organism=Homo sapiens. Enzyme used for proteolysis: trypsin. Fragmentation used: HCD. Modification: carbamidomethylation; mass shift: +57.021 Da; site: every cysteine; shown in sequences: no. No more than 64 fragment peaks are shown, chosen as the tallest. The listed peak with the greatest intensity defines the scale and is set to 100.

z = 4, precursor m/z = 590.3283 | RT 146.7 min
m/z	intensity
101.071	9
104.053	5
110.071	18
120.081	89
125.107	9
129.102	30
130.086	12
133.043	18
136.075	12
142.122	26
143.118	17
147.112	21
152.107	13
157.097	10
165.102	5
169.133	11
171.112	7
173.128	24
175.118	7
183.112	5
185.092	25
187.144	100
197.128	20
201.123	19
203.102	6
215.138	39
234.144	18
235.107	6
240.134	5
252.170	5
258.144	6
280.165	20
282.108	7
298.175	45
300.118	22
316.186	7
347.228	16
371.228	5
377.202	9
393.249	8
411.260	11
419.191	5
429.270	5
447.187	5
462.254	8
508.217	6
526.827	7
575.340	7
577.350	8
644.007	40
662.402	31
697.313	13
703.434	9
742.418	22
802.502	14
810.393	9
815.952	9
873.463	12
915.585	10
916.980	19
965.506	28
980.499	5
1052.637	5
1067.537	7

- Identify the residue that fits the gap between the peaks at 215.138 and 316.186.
  Observed 101.048, residue mass 101.048, matched to threonine (T).

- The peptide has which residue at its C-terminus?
  Residue: lysine (K).

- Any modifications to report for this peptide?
  Nope.

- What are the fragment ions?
  147.112,y1
234.144,y2
347.228,y3
462.254,y4
575.340,y5
703.434,y6
802.502,y7
915.585,y8
1052.637,y9
526.827,y9^2
577.350,y10^2
662.402,y12^2
742.418,y13^2
815.952,y14^2
873.463,y15^2
916.980,y16^2
965.506,y17^2
644.007,y17^3
215.138,b2
316.186,b3
429.270,b4
129.102,y1-18
130.086,y1-17
197.128,b2-18
298.175,b3-18
411.260,b4-18
187.144,a2
143.118,int GL-28
157.097,int PS-28
171.112,int GL
173.128,int LS-28
183.112,int LS-18
185.092,int PS
201.123,int LS
203.102,int TT
282.108,int PSD-18
300.118,int PSD
447.187,int PSDF
110.071,immonium H
120.081,immonium F
133.043,immonium C(cam)

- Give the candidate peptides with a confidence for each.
  LTTLPSDFCGLTHLVKLDLSK - 0.90